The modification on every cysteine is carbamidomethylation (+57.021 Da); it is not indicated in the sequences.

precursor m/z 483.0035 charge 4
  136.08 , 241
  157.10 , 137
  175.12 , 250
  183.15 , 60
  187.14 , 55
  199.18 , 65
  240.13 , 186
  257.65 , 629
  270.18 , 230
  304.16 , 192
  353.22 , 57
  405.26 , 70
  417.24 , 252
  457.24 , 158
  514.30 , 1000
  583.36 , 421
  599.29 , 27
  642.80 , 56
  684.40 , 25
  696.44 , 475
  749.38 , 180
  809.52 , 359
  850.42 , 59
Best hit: EKLMDYAEKHGIPIER [0.90]
Mods: none; Formula: C85H137N23O26S; Intensity explained: 56%; Cleavages seen: 5 of 15; Protein match: Argininosuccinate synthase (argG, P59604); Residues: 155-170; Protein's organism: Pseudomonas putida; Precursor neutral mass: 1927.985 Da; Order not shown by the fragments: E1-H10, G11-I12
Fragment assignments: 514.30 = y4 | 257.65 = y4++ | 417.24 = y3 | 175.12 = y1 | 136.08 = immonium Y | 304.16 = y2 | 240.13 = b2-H2O | 353.22 = b3-H2O | 642.80 = b11-H2O++ | 599.29 = b5-H2O | 684.40 = y6

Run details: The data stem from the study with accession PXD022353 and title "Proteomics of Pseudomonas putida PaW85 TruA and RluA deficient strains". The biological material was derived from Pseudomonas putida KT2440. The sample: strain: PaW85 (KT2440 isogenic); material: whole cells; genotype: truA deletion; medium: M9 glucose + casamino acids; time: mid-log phase. Proteins were cut into peptides with trypsin. For these measurements the instrument was LTQ Orbitrap XL.